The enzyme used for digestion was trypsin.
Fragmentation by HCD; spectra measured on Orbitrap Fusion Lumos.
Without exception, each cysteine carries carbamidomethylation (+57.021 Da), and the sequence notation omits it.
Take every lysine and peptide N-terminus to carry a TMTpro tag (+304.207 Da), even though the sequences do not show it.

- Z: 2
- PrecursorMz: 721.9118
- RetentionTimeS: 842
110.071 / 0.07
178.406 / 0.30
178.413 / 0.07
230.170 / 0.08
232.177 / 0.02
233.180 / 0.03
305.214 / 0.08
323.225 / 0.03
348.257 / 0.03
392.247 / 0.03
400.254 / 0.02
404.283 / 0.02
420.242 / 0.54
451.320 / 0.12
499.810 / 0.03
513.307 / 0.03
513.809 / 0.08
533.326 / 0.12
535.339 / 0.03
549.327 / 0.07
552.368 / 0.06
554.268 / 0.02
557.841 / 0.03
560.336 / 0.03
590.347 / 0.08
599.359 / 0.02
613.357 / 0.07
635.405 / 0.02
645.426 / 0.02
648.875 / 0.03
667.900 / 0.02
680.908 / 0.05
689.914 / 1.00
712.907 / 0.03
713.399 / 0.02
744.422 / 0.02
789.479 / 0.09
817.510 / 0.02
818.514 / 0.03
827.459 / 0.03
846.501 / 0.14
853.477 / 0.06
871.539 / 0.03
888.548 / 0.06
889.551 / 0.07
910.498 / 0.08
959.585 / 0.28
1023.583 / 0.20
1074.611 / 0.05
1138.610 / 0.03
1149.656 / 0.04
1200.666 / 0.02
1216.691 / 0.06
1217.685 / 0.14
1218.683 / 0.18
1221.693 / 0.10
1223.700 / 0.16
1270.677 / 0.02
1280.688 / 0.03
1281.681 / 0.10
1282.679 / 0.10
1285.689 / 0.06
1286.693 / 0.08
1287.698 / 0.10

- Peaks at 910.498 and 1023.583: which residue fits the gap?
  Delta = 113.085; match: leucine or isoleucine (L/I) (residue mass 113.084).

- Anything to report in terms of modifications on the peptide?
  The answer is yes: deamidation on N1 and oxidation on M6.

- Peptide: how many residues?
  8 amino acid residues.

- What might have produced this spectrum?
  N[Deamidated]LGPGM[Oxidation]TK
Match confidence: 98%
Alternative assignments: none

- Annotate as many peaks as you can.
  451.320 y1, 552.368 y2, 853.477 y5, 910.498 y6, 1023.583 y7, 420.242 b1, 533.326 b2, 590.347 b3, 744.422 b5, 535.339 y2-NH3, 635.405 y3-CH4SO, 789.479 y5-CH4SO, 846.501 y6-CH4SO, 959.585 y7-CH4SO, 827.459 b6-CH4SO, 392.247 a1, 689.914 parent-CH4SO^2+, 712.907 parent-H2O^2+, 713.399 parent-NH3^2+, 305.214 cleaved tag